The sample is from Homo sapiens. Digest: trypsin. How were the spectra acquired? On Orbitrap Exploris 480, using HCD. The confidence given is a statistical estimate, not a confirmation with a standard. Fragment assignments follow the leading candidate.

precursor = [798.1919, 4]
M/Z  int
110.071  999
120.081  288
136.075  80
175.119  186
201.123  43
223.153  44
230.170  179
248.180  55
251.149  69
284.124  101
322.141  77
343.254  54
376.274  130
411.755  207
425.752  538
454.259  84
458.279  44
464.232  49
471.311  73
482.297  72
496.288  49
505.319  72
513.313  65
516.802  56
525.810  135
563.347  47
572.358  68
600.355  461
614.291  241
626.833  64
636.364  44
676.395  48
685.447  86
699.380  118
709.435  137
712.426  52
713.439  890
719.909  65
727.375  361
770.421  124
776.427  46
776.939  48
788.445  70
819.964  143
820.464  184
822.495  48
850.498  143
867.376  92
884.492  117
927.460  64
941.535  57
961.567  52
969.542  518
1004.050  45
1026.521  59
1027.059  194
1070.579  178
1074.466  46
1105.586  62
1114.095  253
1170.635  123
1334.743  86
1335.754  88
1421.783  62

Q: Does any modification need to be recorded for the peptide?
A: Yes. To be listed: a TMT 6/10/11-plex tag on the N-terminus and deamidation on N9.

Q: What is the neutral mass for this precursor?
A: First m/z − 1.00728, then × 4: 3188.738 Da.

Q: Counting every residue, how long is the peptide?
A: Length: 26 residues.

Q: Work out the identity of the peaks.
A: 175.119 -> y1, 513.313 -> y4, 709.435 -> y6, 563.347 -> y9^2, 676.395 -> y11^2, 719.909 -> y12^2, 819.964 -> y14^2, 884.492 -> y15^2, 969.542 -> y17^2, 1027.059 -> y18^2, 1070.579 -> y19^2, 1114.095 -> y20^2, 1170.635 -> y21^2, 343.254 -> b1, 471.311 -> b2, 600.355 -> b3, 713.439 -> b4, 850.498 -> b5, 425.752 -> b5^2, 482.297 -> b6^2, 525.810 -> b7^2, 626.833 -> b9^2, 496.288 -> y4-NH3, 1334.743 -> y11-NH3, 1421.783 -> y12-NH3, 1105.586 -> y20-NH3^2, 516.802 -> b7-H2O^2, 572.358 -> a3, 685.447 -> a4, 201.123 -> LS internal, 223.153 -> LH-CO internal, 251.149 -> LH internal, 110.071 -> H immonium, 120.081 -> F immonium, 230.170 -> whole tag, 820.464 -> y14^2 iso1, 1335.754 -> y11-NH3 iso1

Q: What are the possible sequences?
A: (tmt)-LQELHLSSN(deam)GLESLSPEFLRPVPQLR - secure